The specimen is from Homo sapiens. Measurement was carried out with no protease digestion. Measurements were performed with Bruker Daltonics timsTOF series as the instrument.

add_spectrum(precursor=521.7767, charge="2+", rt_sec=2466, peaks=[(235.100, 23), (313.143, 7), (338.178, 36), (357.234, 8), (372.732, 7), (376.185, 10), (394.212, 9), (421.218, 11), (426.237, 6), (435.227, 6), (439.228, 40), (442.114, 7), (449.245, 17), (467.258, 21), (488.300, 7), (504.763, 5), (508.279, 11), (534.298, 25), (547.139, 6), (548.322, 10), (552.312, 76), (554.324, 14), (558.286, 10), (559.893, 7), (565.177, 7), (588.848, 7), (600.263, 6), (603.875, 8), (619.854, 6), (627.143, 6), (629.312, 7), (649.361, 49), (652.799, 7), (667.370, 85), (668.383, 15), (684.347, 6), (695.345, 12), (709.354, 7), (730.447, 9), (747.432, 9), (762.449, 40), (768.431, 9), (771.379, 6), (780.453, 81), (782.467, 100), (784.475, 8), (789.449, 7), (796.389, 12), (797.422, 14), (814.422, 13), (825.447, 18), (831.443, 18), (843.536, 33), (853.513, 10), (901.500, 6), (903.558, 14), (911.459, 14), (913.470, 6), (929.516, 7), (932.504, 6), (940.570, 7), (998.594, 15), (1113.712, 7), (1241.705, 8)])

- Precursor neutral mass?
  The calculation (m/z − 1.00728) × 2 returns 1041.539 Da.

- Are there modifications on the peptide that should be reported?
  Nope.

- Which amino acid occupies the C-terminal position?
  It is leucine or isoleucine (L/I).

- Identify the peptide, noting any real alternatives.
  1) DFITVHTPL, 99%

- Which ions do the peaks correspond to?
  a2 235.100 | internal TVH 338.178 | b3 376.185 | internal VHTP 435.227 | internal TVHT 439.228 | y4-H2O 449.245 | y4 467.258 | y5-H2O 548.322 | b5-H2O 558.286 | y6-H2O 649.361 | y6 667.370 | y6 13C 668.383 | b6-H2O 695.345 | y7-H2O 762.449 | y7 780.453 | b7-H2O 796.389 | b7 814.422 | b8 911.459

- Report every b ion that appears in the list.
  b3, b7 and b8.